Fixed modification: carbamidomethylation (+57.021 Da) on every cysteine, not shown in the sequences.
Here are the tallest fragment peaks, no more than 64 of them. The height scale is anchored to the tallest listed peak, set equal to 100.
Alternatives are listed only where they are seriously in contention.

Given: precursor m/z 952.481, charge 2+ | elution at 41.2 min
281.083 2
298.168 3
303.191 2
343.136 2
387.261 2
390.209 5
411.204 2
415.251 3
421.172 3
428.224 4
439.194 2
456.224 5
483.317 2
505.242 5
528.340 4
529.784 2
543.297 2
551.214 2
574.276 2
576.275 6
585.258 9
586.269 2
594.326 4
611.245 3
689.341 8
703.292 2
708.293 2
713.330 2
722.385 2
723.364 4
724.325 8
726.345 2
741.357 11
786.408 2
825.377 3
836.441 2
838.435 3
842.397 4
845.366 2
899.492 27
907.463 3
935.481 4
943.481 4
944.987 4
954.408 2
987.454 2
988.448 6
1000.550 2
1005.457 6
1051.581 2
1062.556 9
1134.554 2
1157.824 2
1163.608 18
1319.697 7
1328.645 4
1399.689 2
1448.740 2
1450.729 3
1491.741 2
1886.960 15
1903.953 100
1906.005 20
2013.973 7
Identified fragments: y3 +TNR at 390.209, y4 +D at 505.242, y5 +A at 576.275, y8 +PIL at 899.492, y9 +Y at 1062.556, y10 +T at 1163.608, y12 +GV at 1319.697, y13 +E at 1448.740, y16^2+ +GGI at 838.435, b4 at 343.136, b5 +I at 456.224, b6 +E at 585.258, b8 +GV at 741.357, b9 +T at 842.397, b10 +Y at 1005.457, b5-17 at 439.194, b8-17 at 724.325, b9-17 at 825.377, b10-18 at 987.454, b10-17 at 988.448, a5 at 428.224, parent-18^2+ at 943.481, parent at 1903.953
Top candidate: NNGGIEGVTYPILADTNR
ID confidence: 99%
PTMs: none; Chemical formula: C81H130N24O29; Order not fixed by the main ion series: G7-V8, P11-L13, T16-R18
Looks chimeric with: TTLVLDQNLANQGSFGVK [z=2] - b5 at 528.340, y6 at 594.326, y7 at 722.385, y9 at 907.463

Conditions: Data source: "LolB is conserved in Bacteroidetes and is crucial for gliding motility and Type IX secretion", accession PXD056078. The specimen is from Flavobacterium johnsoniae. The sample was digested using trypsin. MS used: timsTOF Pro.